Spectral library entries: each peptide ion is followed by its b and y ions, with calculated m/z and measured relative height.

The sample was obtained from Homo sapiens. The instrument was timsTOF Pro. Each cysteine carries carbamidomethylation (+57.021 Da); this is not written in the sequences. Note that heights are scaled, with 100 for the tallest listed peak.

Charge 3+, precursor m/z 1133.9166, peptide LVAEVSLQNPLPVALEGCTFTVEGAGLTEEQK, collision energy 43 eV
404.214	79	y3
413.239	65	b4
747.388	63	y6
875.447	46	y8
932.468	96	y9
1118.544	100	y21^2
1160.579	60	y11

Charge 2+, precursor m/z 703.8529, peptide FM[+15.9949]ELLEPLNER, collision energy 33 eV
418.204	15	y3
424.154	100	b3
531.289	42	y4
537.238	5	b4
628.341	30	y5
757.384	36	y6
779.364	28	b6
870.468	40	y7
983.552	24	y8
1112.595	29	y9

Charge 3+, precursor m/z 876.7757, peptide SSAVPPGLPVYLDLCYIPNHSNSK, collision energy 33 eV
246.108	40	b3
345.177	86	b4
392.191	100	y7^2
572.279	18	y5
666.822	70	y11^2
709.388	30	b8
783.374	48	y7
862.409	30	y14^2
896.458	63	y8
1045.522	27	y18^2
1059.522	52	y9
1142.575	29	y20^2
1227.628	49	y22^2
1296.683	21	b13

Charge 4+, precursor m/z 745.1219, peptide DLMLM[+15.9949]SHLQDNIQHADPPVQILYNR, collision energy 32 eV
289.162	62	y2
452.225	67	y3
501.790	63	y8^2
550.317	63	y9^2
565.309	96	y4
620.278	59	b5
678.393	34	y5
806.452	38	y6
905.520	92	y7
939.927	100	b16^2
988.454	77	b17^2
1036.980	6	b18^2
1086.514	26	b19^2
1099.626	21	y9
1150.544	48	b20^2

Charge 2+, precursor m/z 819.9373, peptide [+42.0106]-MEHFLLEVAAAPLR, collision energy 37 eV
385.256	17	y3
440.160	100	b3
456.293	35	y4
527.330	59	y5
587.228	48	b4
598.367	40	y6
697.436	17	y7
700.312	50	b5
813.396	20	b6
826.478	78	y8
939.562	57	y9
942.439	29	b7
1041.507	13	b8
1052.646	20	y10
1112.544	21	b9
1183.582	26	b10
1199.715	30	y11

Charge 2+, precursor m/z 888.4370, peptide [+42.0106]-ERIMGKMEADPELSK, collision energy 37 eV
234.145	30	y2
347.229	44	y3
888.431	100	y8
888.443	35	b7
1300.602	27	b11

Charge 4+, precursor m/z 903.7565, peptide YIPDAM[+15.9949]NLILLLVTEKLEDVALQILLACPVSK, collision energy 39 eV
234.145	50	y2
277.155	79	b2
430.266	51	y4
444.255	100	y8^2
500.797	99	y9^2
590.297	42	y5
661.334	26	y6
707.307	5	b6
774.418	51	y7
821.350	29	b7
887.502	32	y8
1000.586	56	y9
1047.518	37	b9
1101.092	61	b19^2
1113.624	37	y20^2
1128.645	26	y10
1160.602	24	b10
1186.145	44	b21^2
1241.729	57	y11

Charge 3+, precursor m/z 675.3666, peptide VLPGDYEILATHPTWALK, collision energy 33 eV
260.197	52	y2
331.234	49	y3
358.211	100	y6^2
426.740	83	y7^2
512.782	63	y9^2
517.313	37	y4
569.324	65	y10^2
618.361	37	y5
625.866	51	y11^2
690.388	86	y12^2
715.414	56	y6
771.919	69	y13^2
829.433	5	y14^2
852.473	37	y7
857.944	79	y15^2
887.451	34	b8
906.470	53	y16^2
953.520	54	y8
1024.557	55	y9
1137.641	42	y10
1250.726	36	y11

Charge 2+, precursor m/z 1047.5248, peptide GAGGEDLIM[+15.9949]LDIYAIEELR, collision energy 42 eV
288.203	100	y2
487.178	79	b6
546.288	59	y4
600.262	31	b7
659.372	59	y5
713.346	78	b8
730.409	46	y6
860.382	26	b9
973.466	44	b10
1121.584	28	y9
1234.668	61	y10
1381.703	36	y11
1435.677	40	b14

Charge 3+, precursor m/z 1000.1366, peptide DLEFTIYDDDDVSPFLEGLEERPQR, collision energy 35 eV
229.118	17	b2
358.161	9	b3
400.230	22	y3
492.765	42	y8^2
505.229	21	b4
557.286	29	y9^2
606.277	100	b5
687.362	20	y11^2
719.361	52	b6
735.889	29	y12^2
779.405	85	y13^2
828.939	29	y14^2
882.424	20	b7
886.452	22	y15^2
943.966	11	y16^2
997.451	38	b8
1001.479	38	y17^2
1058.993	22	y18^2
1140.524	53	y19^2
1197.066	43	y20^2
1247.590	20	y21^2
1321.125	11	y22^2
1441.601	17	b12

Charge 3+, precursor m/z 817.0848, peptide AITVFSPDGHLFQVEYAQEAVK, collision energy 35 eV
246.181	16	y2
286.176	21	b3
317.218	9	y3
385.245	36	b4
404.714	13	y7^2
446.261	5	y4
469.235	7	y8^2
518.769	14	y9^2
532.313	13	b5
569.798	15	b11^2
574.320	31	y5
582.798	8	y10^2
619.345	24	b6
643.332	11	b12^2
645.357	42	y6
656.333	9	y11^2
707.362	15	b13^2
712.875	15	y12^2
756.896	10	b14^2
781.404	9	y13^2
808.420	36	y7
809.915	23	y14^2
821.417	12	b15^2
831.425	7	b8
867.428	13	y15^2
888.446	6	b9
915.955	18	y16^2
937.463	31	y8
938.467	4	b17^2
959.471	100	y17^2
1002.497	14	b18^2
1025.505	11	b10
1033.005	55	y18^2
1036.531	27	y9
1082.539	11	y19^2
1102.537	3	b20^2
1133.063	43	y20^2
1138.589	5	b11
1164.589	4	y10
1189.605	18	y21^2
1285.658	6	b12
1311.658	8	y11
1413.716	3	b13
1424.742	1	y12
1618.822	6	y14